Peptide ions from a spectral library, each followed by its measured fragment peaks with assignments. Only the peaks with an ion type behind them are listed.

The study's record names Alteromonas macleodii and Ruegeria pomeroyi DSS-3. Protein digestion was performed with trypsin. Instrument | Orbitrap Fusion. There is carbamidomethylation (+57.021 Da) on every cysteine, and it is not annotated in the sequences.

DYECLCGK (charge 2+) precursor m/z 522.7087
pico 186.1234 intens. 0.03 y2-18;
pico 204.1338 intens. 0.13 y2;
pico 251.1018 intens. 1.00 a2;
pico 261.0867 intens. 0.02 b2-18;
pico 279.0968 intens. 0.12 b2;
pico 364.1635 intens. 0.31 y3;
pico 385.1518 intens. 0.06 int(ECL-18);
pico 403.1637 intens. 0.03 int(ECL);
pico 434.1532 intens. 0.04 int(CLC);
pico 477.2487 intens. 0.11 y4;
pico 620.2510 intens. 0.02 y5-17;
pico 637.2773 intens. 0.19 y5;
pico 748.3092 intens. 0.10 y6-18;
pico 766.3193 intens. 0.22 y6
ID confidence: 0.99

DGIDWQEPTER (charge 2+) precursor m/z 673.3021
pico 158.0920 intens. 0.05 y1-17;
pico 159.0911 intens. 0.28 imm(W);
pico 171.1128 intens. 0.20 int(GI);
pico 173.0556 intens. 0.11 b2;
pico 175.1187 intens. 0.47 y1;
pico 201.1226 intens. 0.09 int(ID-28);
pico 229.1176 intens. 0.12 int(ID);
pico 258.1442 intens. 0.14 a3;
pico 274.1175 intens. 0.12 int(DW-28);
pico 286.1392 intens. 0.17 b3;
pico 302.1125 intens. 0.14 int(DW);
pico 401.1645 intens. 0.23 b4;
pico 485.2329 intens. 0.15 y4-17;
pico 502.2610 intens. 1.00 y4;
pico 613.2905 intens. 0.11 y5-18;
pico 631.3016 intens. 0.45 y5;
pico 741.3495 intens. 0.06 y6-18;
pico 742.3344 intens. 0.20 y6-17;
pico 759.3631 intens. 0.64 y6;
pico 945.4379 intens. 0.63 y7;
pico 1043.4489 intens. 0.09 y8-17;
pico 1060.4650 intens. 0.80 y8
ID confidence: 0.99

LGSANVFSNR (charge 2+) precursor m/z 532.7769
pico 158.0921 intens. 0.11 y1-17;
pico 159.0762 intens. 0.09 int(SA);
pico 171.1125 intens. 0.33 b2;
pico 175.1187 intens. 0.47 y1;
pico 186.0869 intens. 0.09 int(AN);
pico 240.1338 intens. 0.22 b3-18;
pico 255.1078 intens. 0.08 int(SAN-18);
pico 258.1438 intens. 0.17 b3;
pico 273.1188 intens. 0.06 int(SAN);
pico 289.1617 intens. 0.06 y2;
pico 359.1665 intens. 0.06 y3-17;
pico 376.1921 intens. 0.30 y3;
pico 426.1934 intens. 0.09 b5-17;
pico 506.2374 intens. 0.07 y4-17;
pico 523.2614 intens. 1.00 y4;
pico 622.3287 intens. 0.37 y5;
pico 719.3447 intens. 0.08 y6-17;
pico 736.3721 intens. 0.51 y6;
pico 807.4085 intens. 0.23 y7;
pico 894.4391 intens. 0.20 y8;
pico 934.4428 intens. 0.08 y9-17;
pico 951.4617 intens. 0.53 y9
ID confidence: 0.99